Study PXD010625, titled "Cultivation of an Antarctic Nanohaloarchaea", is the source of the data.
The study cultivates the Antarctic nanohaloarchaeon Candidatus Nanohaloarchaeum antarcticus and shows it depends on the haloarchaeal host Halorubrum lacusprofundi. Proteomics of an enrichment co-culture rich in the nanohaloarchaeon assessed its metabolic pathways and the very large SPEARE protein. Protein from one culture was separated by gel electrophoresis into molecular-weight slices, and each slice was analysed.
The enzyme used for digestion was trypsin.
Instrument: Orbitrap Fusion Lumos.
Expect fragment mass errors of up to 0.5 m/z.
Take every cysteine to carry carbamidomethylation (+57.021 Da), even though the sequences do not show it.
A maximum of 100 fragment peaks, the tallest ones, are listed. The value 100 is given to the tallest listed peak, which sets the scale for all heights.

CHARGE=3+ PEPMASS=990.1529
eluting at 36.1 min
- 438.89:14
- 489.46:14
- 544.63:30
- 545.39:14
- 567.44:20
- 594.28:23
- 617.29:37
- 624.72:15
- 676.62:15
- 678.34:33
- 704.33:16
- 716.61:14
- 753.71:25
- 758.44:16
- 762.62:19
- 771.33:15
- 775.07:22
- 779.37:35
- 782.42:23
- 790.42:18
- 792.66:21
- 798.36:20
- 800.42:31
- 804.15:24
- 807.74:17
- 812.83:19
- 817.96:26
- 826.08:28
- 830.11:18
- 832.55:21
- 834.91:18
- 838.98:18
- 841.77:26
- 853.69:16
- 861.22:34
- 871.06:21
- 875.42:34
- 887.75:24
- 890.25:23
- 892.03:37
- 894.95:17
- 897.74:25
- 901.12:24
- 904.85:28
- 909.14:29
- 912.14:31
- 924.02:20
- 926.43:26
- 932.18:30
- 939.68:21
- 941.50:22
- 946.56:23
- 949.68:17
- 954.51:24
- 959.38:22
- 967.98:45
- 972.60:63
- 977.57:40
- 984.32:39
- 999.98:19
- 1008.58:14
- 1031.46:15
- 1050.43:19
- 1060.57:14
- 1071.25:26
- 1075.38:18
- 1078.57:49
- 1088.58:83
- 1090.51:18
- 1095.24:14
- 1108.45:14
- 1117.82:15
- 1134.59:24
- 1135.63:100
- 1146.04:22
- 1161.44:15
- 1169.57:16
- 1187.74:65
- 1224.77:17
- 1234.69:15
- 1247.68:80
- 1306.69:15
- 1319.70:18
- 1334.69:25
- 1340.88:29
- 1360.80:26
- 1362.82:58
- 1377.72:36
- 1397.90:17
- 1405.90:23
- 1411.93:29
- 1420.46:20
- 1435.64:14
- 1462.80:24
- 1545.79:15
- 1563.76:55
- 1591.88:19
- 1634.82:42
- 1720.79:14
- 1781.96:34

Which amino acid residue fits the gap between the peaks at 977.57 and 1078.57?
The residue matching the gap of 101.00 is threonine (T), residue mass 101.05.

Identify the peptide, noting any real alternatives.
- YRENDTPLVVFAGEELGTGSSRDWAAK	99%

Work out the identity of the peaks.
b7^2+ 438.89 | y9^2+ 489.46 | b5 678.34 | b6 779.37 | y15^2+ 782.42 | y16^2+ 817.96 | b15^2+ 861.22 | y9 977.57 | parent-H2O^3+ 984.32 | y10-H2O or a9 1060.57 | y10 1078.57 | b9 1088.58 | y11 1135.63 | y22^2+ 1146.04 | b10 1187.74 | b23^2+ 1247.68 | a11 1306.69 | b11 1334.69 | b24^2+ 1340.88 | y13 1377.72 | b12 1405.90 | b26^2+ 1411.93 | b13 1462.80 | y15-H2O 1545.79 | y15 1563.76 | b14 1591.88 | y16 1634.82 | b15 1720.79 | y17 1781.96

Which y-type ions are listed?
y9, y10, y11, y13, y15, y16, y17 and y22.

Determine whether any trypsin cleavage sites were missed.
Yes: after R2 and R22 (2 in all).

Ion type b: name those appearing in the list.
b5, b6, b7, b9, b10, b11, b12, b13, b14, b15, b23, b24 and b26.